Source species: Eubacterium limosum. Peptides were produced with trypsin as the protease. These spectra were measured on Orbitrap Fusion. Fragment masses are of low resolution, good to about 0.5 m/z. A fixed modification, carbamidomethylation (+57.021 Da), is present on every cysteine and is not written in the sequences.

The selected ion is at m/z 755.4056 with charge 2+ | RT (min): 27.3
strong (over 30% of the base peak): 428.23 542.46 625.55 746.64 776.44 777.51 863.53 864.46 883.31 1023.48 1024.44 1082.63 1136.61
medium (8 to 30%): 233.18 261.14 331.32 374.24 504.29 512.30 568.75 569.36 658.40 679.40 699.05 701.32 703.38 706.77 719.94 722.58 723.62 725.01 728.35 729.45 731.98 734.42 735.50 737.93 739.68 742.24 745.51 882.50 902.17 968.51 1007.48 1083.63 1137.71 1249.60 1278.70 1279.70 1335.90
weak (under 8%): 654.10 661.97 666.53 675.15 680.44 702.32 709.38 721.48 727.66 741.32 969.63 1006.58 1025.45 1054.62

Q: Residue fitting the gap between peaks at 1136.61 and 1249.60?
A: The gap equals 112.99 and corresponds to leucine or isoleucine (L/I), which has a residue mass of 113.08.

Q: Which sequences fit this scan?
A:
#1 LFILCSPHNPVGR, confident

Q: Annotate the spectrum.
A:
- y3, 331.32
- y4, 428.23
- y5, 542.46
- y6, 679.40
- y7, 776.44
- y8, 863.53
- y9, 1023.48
- y9++, 512.30
- y10, 1136.61
- y10++, 568.75
- y11, 1249.60
- y11++, 625.55
- y12++, 699.05
- b2, 261.14
- b3, 374.24
- b6, 734.42
- b8, 968.51
- b9, 1082.63
- b11, 1278.70
- y9-NH3, 1006.58
- a2, 233.18
- a9, 1054.62
- precursor-H2O++, 746.64
- y6 M+1, 680.44
- y7 M+1, 777.51
- y8 M+1, 864.46
- b8 M+1, 969.63
- y9 M+1, 1024.44
- b9 M+1, 1083.63
- y10 M+1, 1137.71

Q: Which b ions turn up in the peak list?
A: b2, b3, b6, b8, b9 and b11.

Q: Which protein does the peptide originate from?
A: cysteine-S-conjugate beta-lyase (B2M23_08260, A0AAC9W309), residues 165 to 177 (other genes whose proteins hold it: 1).

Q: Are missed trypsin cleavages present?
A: None present.

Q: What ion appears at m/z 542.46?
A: m/z 542.46 is assigned as y5, that is, the last 5 residues (NPVGR), charge 1+.